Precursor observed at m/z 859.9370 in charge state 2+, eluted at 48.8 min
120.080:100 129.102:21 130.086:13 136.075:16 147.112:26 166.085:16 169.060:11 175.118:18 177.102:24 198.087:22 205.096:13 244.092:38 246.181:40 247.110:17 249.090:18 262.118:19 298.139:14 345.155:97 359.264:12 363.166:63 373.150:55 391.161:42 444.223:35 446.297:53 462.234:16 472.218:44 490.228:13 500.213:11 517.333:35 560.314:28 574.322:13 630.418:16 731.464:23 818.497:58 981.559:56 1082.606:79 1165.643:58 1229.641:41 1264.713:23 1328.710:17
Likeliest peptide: EGGFVM[Oxidation]TYSTLASIVK - almost certain, 99%
Elemental formula: C77H123N17O25S | Monoisotopic mass: 1717.8597 Da | Matched intensity: 81% | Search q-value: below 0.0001 | Stretches of unproven order: E1-G3
Fragment annotation:
- imm F, 120.080
- y1-H2O+, 129.102
- y1-NH3+, 130.086
- imm Y, 136.075
- y1+, 147.112
- b2-H2O+, 169.060
- GF-CO internal, 177.102
- GF internal, 205.096
- b3+, 244.092
- y2+, 246.181
- VM[Oxidation] internal, 247.110
- M[Oxidation]T internal, 249.090
- GGF internal, 262.118
- y3+, 359.264
- a4+, 363.166
- b4-H2O+, 373.150
- b4+, 391.161
- y4+, 446.297
- a5+, 462.234
- b5-H2O+, 472.218
- b5+, 490.228
- y5+, 517.333
- y6+, 630.418
- y7+, 731.464
- y8+, 818.497
- y9+, 981.559
- y10+, 1082.606
- y11-CH4SO+, 1165.643
- y11+, 1229.641
- y12-CH4SO+, 1264.713
- y12+, 1328.710

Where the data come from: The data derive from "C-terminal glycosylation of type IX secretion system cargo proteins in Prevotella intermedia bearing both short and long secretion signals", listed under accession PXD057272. The biological source of the sample is Prevotella intermedia ATCC 25611 = DSM 20706. Sample details: strain: ATCC 25611; medium: brain-heart infusion and tryptic soy broth with hemin, vitamin K and cysteine; time: 24 h growth. The digest was prepared with trypsin. Mass spectrometer: Orbitrap Fusion Lumos.